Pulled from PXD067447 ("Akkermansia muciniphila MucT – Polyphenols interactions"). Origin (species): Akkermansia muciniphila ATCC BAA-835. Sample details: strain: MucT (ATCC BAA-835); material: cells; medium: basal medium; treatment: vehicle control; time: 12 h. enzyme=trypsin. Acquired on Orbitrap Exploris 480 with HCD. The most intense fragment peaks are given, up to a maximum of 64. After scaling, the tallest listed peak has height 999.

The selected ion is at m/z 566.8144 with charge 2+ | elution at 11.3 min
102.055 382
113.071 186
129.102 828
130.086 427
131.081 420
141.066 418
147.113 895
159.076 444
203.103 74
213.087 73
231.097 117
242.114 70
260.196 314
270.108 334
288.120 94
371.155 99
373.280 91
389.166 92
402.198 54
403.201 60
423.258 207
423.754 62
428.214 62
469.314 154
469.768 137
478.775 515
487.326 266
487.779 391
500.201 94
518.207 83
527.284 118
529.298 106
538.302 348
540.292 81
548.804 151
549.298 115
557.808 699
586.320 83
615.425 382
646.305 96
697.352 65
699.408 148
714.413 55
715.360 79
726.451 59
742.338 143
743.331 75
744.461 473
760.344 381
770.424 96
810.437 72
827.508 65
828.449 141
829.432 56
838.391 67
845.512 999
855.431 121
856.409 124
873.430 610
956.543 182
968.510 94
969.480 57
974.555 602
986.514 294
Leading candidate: GTETEKNLLK (99%)
PTMs: none
Monoisotopic mass: 1131.6136 Da
Error: +0.6 ppm
Intensity explained: 83%
Cleavages seen: 9 of 9
Peak assignments: 102.055 Imm-E, 129.102 y1-H2O, 130.086 y1-NH3, 131.081 a2, 141.066 b2-H2O, 147.113 y1, 159.076 b2, 203.103 int. TE-CO, 213.087 int. TE-H2O, 231.097 int. TE, 260.196 y2, 270.108 b3-H2O, 288.120 b3, 371.155 b4-H2O, 373.280 y3, 389.166 b4, 423.258 y7^2+, 428.214 b8-H2O^2+, 469.314 y4-H2O, 478.775 y8-H2O^2+, 487.326 y4, 487.779 y8^2+, 500.201 b5-H2O, 518.207 b5, 529.298 y9-H2O^2+, 538.302 y9^2+, 557.808 p-H2O^2+, 646.305 b6, 726.451 y6-H2O, 742.338 b7-H2O, 744.461 y6, 760.344 b7, 845.512 y7, 856.409 b8-NH3, 873.430 b8, 956.543 y8-H2O, 968.510 b9-H2O, 969.480 b9-NH3, 974.555 y8, 986.514 b9